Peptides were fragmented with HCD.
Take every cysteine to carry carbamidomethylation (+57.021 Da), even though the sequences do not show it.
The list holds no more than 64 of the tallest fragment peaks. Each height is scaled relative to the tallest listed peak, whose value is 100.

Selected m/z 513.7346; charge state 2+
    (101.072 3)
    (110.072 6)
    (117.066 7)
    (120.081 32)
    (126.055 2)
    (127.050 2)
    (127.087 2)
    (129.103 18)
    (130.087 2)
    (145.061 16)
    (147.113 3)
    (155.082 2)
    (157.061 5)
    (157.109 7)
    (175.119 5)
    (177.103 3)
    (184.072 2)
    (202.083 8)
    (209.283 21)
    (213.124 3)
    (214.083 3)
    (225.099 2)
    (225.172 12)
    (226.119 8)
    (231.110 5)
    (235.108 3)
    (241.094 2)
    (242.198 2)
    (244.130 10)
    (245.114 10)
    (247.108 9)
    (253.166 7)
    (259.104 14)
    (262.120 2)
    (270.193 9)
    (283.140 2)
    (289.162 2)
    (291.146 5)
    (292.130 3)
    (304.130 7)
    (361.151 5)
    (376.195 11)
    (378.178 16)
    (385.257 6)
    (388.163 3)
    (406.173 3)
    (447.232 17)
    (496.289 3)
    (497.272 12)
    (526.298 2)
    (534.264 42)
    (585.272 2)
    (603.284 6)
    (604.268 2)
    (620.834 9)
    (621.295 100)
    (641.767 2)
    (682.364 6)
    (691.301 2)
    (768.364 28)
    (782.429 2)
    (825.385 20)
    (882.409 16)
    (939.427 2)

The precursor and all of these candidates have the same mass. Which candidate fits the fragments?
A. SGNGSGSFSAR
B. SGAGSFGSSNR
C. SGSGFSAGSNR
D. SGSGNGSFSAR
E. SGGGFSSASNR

Pick E, SGGGFSSASNR.

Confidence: high, 99%
Matched peaks: {"621.295": "y(6)", "534.264": "y(5)", "120.081": "imm. F", "768.364": "y(7)", "825.385": "y(8)", "447.232": "y(4)", "378.178": "a(5)", "145.061": "b(2)", "882.409": "y(9)", "259.104": "b(4)", "376.195": "y(3)", "202.083": "b(3)", "117.066": "a(2)", "157.109": "y(1)-H2O", "603.284": "y(6)-H2O", "231.110": "a(4)", "175.119": "y(1)", "406.173": "b(5)", "292.130": "int GFS", "235.108": "int FS", "388.163": "b(5)-H2O", "939.427": "y(10)", "184.072": "b(3)-H2O", "262.120": "int GGF", "241.094": "b(4)-H2O", "604.268": "y(6)-NH3", "289.162": "y(2)", "127.050": "b(2)-H2O"}